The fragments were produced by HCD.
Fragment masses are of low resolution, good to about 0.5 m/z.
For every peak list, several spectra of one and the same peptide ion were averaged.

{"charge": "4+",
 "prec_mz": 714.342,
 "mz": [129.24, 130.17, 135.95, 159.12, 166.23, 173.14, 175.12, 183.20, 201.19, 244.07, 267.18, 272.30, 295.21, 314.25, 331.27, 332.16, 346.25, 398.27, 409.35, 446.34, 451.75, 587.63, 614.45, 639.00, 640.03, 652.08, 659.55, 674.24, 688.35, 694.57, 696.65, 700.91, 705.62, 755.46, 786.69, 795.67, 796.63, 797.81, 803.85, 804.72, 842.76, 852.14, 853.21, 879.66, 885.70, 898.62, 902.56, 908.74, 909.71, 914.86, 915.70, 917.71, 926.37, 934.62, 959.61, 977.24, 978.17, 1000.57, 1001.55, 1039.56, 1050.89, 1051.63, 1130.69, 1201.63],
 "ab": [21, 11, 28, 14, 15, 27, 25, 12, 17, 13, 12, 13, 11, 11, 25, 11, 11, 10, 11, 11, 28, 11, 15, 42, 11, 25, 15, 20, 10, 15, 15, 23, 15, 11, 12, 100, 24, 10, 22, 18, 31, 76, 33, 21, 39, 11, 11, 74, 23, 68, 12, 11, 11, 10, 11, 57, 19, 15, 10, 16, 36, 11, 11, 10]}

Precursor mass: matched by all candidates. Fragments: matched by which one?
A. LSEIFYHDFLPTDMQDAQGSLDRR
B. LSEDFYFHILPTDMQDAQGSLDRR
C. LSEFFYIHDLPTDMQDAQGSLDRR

The answer is B. Ion types: b and y; matched: 19 for A, 22 for B and 18 for C.

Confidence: 99%
Assignments: 175.12 [y1 +R]; 331.27 [y2 +R]; 446.34 [y3 +D]; 902.56 [y8]; 639.00 [y11++ +MQD]; 696.65 [y12++ +D]; 795.67 [y14++ +PT]; 852.14 [y15++ +L]; 908.74 [y16++ +I]; 1050.89 [y18++ +FH]; 700.91 [y18+++]; 842.76 [y21+++ +DFY]; 885.70 [y22+++ +E]; 914.86 [y23+++ +S]; 201.19 [b2 +LS]; 755.46 [b6]; 1039.56 [b8 +FH]; 314.25 [y2-NH3]; 1000.57 [y9-NH3]; 183.20 [b2-H2O]; 173.14 [a2]; 451.75 [y8++ or b7++]; 977.24 [y17++ or b16++]; 135.95 [immonium Y]; 1001.55 [y9-NH3 isotope]